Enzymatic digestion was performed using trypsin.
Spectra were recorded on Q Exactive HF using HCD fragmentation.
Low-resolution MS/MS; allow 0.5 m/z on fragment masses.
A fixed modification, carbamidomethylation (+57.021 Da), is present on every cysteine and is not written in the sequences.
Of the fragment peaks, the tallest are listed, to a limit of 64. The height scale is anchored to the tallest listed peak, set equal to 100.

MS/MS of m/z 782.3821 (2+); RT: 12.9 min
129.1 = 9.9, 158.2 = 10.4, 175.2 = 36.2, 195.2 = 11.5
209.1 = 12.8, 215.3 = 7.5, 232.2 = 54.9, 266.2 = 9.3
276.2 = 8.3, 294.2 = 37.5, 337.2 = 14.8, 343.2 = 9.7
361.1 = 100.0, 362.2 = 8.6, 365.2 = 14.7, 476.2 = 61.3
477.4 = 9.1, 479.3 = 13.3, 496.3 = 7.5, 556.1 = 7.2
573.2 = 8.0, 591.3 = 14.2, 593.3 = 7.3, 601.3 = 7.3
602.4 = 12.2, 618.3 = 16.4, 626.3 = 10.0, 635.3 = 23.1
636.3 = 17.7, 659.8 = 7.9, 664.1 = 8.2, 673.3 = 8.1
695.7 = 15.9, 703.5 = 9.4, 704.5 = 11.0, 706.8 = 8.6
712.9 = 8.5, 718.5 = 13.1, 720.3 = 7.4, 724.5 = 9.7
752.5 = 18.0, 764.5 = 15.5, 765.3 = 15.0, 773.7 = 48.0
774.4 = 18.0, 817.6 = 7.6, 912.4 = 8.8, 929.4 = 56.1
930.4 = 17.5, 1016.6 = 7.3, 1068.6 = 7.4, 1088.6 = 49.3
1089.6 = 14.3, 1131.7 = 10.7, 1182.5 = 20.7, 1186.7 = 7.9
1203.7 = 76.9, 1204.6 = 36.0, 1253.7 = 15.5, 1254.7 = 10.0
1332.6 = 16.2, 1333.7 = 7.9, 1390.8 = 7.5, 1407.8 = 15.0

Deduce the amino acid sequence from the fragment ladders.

With m/z 782.3821 and charge 2+, the precursor has a neutral mass of 1562.750 Da.

y ladder, read from the C-terminal end, beginning with water plus a proton (19.018):
y1 175.2: +156.2 = R
y2 232.2: +57.0 = G
y3 361.1: +128.9 = E
y4 476.2: +115.1 = D
y5 591.3: +115.1 = D
y? 929.4: +338.1 = residues not identified by this step
y? 1407.8: +478.4 = residues not identified by this step
From the last y ion up to MH+: 156.0 = maybe R, or G + V; order not shown

We read the b series from the N-terminus, starting from a proton (1.007):
b? 294.2: +293.2 = maybe H + R; order not shown
b? 365.2: +71.0 = A
b? 479.3: +114.1 = N
b? 635.3: +156.0 = R
b? 1088.6: +453.3 = residues not identified by this step
b? 1203.7: +115.1 = D
b? 1332.6: +128.9 = E
Last b -> MH+ - H2O (whole peptide): 213.1 = maybe G + R, or N + V; order not shown

Across the two ladders, b 294.2 to the complement of y 1407.8: 137.2 = H

Together the steps give (156.0 Da)HANR(338.1 Da)DDEGR, with each open stretch written as its mass.

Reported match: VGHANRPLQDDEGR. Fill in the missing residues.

VG accounts for the 156.0 gap (calc. 156.090).
PLQ accounts for the 338.1 gap (calc. 338.195).
The whole peptide comes to 1562.755 Da, against 1562.750 measured.

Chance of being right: 0.99
What each peak is: 129.1 -> a(2)+ | 158.2 -> y(1)-NH3+ | 175.2 -> y(1)+ | 215.3 -> y(2)-NH3+ | 232.2 -> y(2)+ | 266.2 -> a(3)+ | 276.2 -> b(3)-H2O+ | 294.2 -> b(3)+ | 337.2 -> a(4)+ | 343.2 -> y(3)-H2O+ | 361.1 -> y(3)+ | 362.2 -> y(3)+ isotope | 365.2 -> b(4)+ | 476.2 -> y(4)+ | 477.4 -> y(4)+ isotope | 479.3 -> b(5)+ | 573.2 -> y(5)-H2O+ | 591.3 -> y(5)+ | 593.3 -> b(11)-H2O++ | 602.4 -> b(11)++ | 618.3 -> b(6)-NH3+ | 635.3 -> b(6)+ | 704.5 -> y(12)++ | 773.7 -> precursor-H2O++ | 817.6 -> a(8)+ | 912.4 -> y(8)-NH3+ | 929.4 -> y(8)+ | 930.4 -> y(8)+ isotope | 1068.6 -> y(9)-NH3+ | 1088.6 -> b(10)+ | 1089.6 -> b(10)+ isotope | 1182.5 -> y(10)-NH3+ | 1186.7 -> b(11)-NH3+ | 1203.7 -> b(11)+ | 1204.6 -> b(11)+ isotope | 1332.6 -> b(12)+ | 1333.7 -> b(12)+ isotope | 1390.8 -> y(12)-NH3+ | 1407.8 -> y(12)+